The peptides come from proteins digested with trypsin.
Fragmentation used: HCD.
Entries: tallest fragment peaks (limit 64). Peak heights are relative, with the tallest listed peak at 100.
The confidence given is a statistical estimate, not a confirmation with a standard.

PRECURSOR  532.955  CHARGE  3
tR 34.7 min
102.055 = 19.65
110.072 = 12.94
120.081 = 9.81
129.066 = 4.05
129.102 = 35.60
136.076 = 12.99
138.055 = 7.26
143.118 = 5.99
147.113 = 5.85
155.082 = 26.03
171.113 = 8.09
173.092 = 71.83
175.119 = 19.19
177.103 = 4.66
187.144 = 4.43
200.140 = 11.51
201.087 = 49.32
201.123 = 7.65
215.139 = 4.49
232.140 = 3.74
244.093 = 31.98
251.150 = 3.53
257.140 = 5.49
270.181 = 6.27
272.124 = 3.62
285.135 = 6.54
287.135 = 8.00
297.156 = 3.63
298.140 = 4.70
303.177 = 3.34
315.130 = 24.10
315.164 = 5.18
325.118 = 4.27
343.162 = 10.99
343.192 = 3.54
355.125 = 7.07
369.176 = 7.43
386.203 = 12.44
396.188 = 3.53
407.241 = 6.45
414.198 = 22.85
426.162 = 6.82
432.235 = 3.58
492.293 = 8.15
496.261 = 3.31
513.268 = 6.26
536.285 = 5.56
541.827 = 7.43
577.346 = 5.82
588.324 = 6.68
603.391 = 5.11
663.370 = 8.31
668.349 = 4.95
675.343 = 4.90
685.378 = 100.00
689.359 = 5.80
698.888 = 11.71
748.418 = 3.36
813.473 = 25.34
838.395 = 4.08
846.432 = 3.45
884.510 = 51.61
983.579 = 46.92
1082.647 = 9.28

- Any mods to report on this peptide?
  No, there is none to report.

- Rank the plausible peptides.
  AEAGDAVVAKPGVWAR [confident, 99%]

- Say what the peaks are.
  102.055 Imm-E; 129.066 internal-AG; 143.118 internal-AV-CO; 155.082 internal-PG; 171.113 internal-AV; 173.092 a2; 175.119 y1; 200.140 internal-AK; 201.087 b2; 244.093 internal-AGD; 270.181 internal-AVV; 272.124 b3; 315.130 internal-AGDA; 343.162 internal-GDAV; 343.192 y6^2+; 407.241 y7^2+; 426.162 b5-H2O; 432.235 y3; 492.293 y9^2+; 496.261 b11-H2O^2+; 541.827 y10^2+; 577.346 y11^2+; 588.324 y5; 663.370 y13^2+; 668.349 y6-NH3; 685.378 y6; 698.888 y14^2+; 813.473 y7; 884.510 y8; 983.579 y9; 1082.647 y10

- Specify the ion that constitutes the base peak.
  What appears at m/z 685.378 is y6, namely the last 6 residues (PGVWAR), charge 1+.